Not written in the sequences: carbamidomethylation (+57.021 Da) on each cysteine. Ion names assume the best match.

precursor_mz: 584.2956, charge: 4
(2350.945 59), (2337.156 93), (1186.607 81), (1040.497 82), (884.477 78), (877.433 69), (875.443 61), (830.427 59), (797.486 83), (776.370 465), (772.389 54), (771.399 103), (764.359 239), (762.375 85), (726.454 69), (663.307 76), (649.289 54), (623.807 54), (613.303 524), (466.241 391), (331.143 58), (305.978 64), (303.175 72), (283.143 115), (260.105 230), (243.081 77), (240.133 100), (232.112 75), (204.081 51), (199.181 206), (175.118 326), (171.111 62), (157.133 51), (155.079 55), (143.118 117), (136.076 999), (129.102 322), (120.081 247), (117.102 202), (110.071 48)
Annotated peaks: 120.08 (imm. F) | 136.08 (imm. Y) | 143.12 (LG-CO internal) | 171.11 (LG internal) | 175.12 (y1) | 232.11 (a2) | 260.11 (b2) | 303.18 (y2) | 331.14 (b3) | 466.24 (y3) | 613.30 (y4) | 776.37 (y5) | 830.43 (y13 2+)
Peptide: VCASEKPPKDLGYIYFYQR (90%)
Formula: C108H160N26O30S; Calculated monoisotopic mass: 2333.1514 Da; Share of listed intensity explained: 58%; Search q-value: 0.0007; Protein match: Ubiquitin carboxyl-terminal hydrolase 5 (USP5, P45974); Residues: 837-855

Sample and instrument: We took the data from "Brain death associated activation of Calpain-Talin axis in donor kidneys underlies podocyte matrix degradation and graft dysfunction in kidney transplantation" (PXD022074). Sample species: Homo sapiens. Experimental condition: run type: fraction series; material: kidney cortex biopsy, pooled; fraction: gel slice 07. Proteolytic enzyme: trypsin. The spectra were recorded on Q Exactive HF.